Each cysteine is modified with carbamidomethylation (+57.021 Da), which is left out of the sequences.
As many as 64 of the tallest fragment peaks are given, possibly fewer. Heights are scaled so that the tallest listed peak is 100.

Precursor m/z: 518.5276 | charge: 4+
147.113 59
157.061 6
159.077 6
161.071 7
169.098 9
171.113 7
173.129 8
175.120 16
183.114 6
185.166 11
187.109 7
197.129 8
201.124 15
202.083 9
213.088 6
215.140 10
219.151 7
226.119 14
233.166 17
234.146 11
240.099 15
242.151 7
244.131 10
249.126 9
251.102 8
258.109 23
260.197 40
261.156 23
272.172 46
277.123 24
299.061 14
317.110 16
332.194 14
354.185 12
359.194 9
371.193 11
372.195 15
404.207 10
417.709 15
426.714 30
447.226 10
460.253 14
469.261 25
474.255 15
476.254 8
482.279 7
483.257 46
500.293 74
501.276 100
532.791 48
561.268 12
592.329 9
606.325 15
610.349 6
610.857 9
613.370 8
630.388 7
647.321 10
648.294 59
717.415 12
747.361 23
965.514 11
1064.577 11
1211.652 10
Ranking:
1. KIEEHNTLVFIVSNDANK - 99%
Mods: none | Formula: C91H147N25O30 | Theoretical neutral mass: 2070.0746 Da | Matched intensity: 38% | Backbone bonds with an ion: 11 of 17 | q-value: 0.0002 | Taxon: Caenorhabditis elegans | Measured neutral mass: 2070.081 Da
What each peak is:
y1+: 147.11
y2-NH3+: 244.13
y2+: 261.16
internal SND: 317.11
y3+: 332.19
b7-H2O++: 417.71
b7++: 426.71
y4+: 447.23
b8-H2O++: 474.26
b8++: 483.26
b9++: 532.79
y5+: 561.27
b10++: 606.33
y11++: 610.35
y6+: 648.29
y7+: 747.36
b8+: 965.51
b9+: 1064.58
b10+: 1211.65

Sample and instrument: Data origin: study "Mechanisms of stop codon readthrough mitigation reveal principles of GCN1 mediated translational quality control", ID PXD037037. Species listed for the study: Caenorhabditis elegans and Homo sapiens. Digestion of the proteins employed trypsin. Fragmentation by HCD; spectra measured on Q Exactive HF.